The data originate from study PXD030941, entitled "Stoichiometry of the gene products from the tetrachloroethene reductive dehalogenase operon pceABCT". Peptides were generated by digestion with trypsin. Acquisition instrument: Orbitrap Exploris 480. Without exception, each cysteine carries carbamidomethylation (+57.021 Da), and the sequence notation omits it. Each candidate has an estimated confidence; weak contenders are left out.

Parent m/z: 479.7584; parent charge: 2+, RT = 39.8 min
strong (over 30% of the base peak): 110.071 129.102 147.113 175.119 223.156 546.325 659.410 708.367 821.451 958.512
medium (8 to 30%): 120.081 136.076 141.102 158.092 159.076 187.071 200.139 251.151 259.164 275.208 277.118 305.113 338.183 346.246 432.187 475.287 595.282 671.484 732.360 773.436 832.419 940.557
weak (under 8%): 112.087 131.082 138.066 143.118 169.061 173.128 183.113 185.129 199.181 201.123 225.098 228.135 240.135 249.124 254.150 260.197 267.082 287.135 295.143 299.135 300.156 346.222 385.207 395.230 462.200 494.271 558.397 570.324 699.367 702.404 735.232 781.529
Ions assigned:
y1: 175.12
y2: 338.18
y4: 595.28
y5: 708.37
y6: 821.45
b2: 251.15
y1-NH3: 158.09
b3-H2O: 346.22
a2: 223.16
precursor: 958.51
imm H: 110.07
imm R-NH3: 112.09
imm Y: 136.08
Assignment: HLIQEYR (confidence 99%)
Modifications: none
Theoretical neutral mass: 957.5032 Da
Explained intensity: 48%
Bond coverage: 5 of 6
Precursor neutral mass: 957.502 Da
Apparently also in the isolation window: EGILAEAKK, charge 2, m/z 479.78; its peaks: y1 147.11, b2 187.07, y2 275.21, b3 300.16, y3 346.25, y4 475.29, y5 546.33, y6 659.41